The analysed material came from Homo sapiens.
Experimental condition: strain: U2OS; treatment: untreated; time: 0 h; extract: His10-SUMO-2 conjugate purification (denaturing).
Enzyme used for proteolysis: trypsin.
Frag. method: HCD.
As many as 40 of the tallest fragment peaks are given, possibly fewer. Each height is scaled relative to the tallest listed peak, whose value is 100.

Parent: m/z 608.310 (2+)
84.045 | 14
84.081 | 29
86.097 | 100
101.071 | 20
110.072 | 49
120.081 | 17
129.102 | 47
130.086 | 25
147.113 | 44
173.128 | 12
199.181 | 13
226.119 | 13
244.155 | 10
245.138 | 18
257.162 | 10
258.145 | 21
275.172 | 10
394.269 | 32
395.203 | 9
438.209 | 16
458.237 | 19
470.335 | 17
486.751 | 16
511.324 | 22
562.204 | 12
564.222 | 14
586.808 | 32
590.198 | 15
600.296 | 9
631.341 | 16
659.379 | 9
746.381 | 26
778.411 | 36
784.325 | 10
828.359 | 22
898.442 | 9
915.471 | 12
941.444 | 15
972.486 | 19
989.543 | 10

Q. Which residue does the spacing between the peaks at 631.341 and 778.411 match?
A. Observed 147.070, residue mass 147.068, matched to phenylalanine (F).

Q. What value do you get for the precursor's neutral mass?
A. Neutral mass: 1214.605 Da; formula: (m/z − 1.00728) × 2.

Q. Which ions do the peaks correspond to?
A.
  147.11 y1 +K
  275.17 y2 +Q
  631.34 y5 +ENL
  778.41 y6 +F
  915.47 y7 +H
  458.24 y7++
  972.49 y8 +G
  486.75 y8++
  438.21 b4
  828.36 b7 +FEN
  941.44 b8 +L
  129.10 y1-H2O
  130.09 y1-NH3
  257.16 y2-H2O
  258.15 y2-NH3
  898.44 y7-NH3
  226.12 b2-H2O
  84.05 immonium E-H2O
  84.08 immonium K-NH3
  86.10 immonium L/I
  101.07 immonium Q
  110.07 immonium H
  120.08 immonium F

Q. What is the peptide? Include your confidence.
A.
#1 (carb)-SLGHFENLQK, probability 99%

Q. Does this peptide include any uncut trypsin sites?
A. No, none.

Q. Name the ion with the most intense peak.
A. The annotation at m/z 86.097 is immonium L/I, which stands for the immonium ion of leucine or isoleucine.